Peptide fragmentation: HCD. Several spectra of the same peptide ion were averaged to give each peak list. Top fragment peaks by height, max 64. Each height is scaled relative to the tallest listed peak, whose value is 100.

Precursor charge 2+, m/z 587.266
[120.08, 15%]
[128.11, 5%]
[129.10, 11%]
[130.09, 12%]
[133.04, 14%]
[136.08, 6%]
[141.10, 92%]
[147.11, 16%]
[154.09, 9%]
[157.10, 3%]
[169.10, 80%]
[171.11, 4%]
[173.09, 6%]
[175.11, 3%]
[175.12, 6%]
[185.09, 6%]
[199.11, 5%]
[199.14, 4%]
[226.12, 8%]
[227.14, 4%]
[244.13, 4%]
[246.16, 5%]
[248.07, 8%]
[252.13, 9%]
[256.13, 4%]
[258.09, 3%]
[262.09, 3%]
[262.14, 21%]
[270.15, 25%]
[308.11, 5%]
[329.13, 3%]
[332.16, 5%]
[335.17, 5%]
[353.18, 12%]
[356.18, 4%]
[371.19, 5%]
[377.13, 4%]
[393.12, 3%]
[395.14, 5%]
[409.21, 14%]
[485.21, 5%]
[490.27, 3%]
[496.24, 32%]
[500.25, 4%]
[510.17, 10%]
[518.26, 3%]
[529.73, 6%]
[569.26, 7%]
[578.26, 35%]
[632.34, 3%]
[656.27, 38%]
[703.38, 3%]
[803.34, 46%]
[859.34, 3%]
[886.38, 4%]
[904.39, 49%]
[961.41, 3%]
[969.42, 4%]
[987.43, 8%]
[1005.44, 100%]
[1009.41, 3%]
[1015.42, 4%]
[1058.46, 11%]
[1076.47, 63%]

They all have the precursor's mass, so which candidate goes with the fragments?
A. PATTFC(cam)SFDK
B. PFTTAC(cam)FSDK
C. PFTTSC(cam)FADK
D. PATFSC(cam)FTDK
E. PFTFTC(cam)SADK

It's A: PATTFC(cam)SFDK.

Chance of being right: 0.99
Interpreted peaks: 120.08 [immonium F], 129.10 [y1-H2O], 130.09 [y1-NH3], 133.04 [immonium C(cam)], 141.10 [a2], 147.11 [y1], 169.10 [b2], 173.09 [int(AT)], 244.13 [y2-H2O], 248.07 [int(C(cam)S)], 252.13 [b3-H2O], 262.14 [y2], 270.15 [b3], 308.11 [int(FC(cam))], 353.18 [b4-H2O], 371.19 [b4], 377.13 [int(FC(cam)S-H2O)], 395.14 [int(FC(cam)S)], 409.21 [y3], 490.27 [a5], 496.24 [y4], 500.25 [b5-H2O], 510.17 [int(C(cam)SFD)], 518.26 [b5], 529.73 [y9-H2O++], 578.26 [parent-H2O++], 656.27 [y5], 803.34 [y6], 886.38 [y7-H2O], 904.39 [y7], 987.43 [y8-H2O], 1005.44 [y8], 1009.41 [b9-H2O], 1058.46 [y9-H2O], 1076.47 [y9]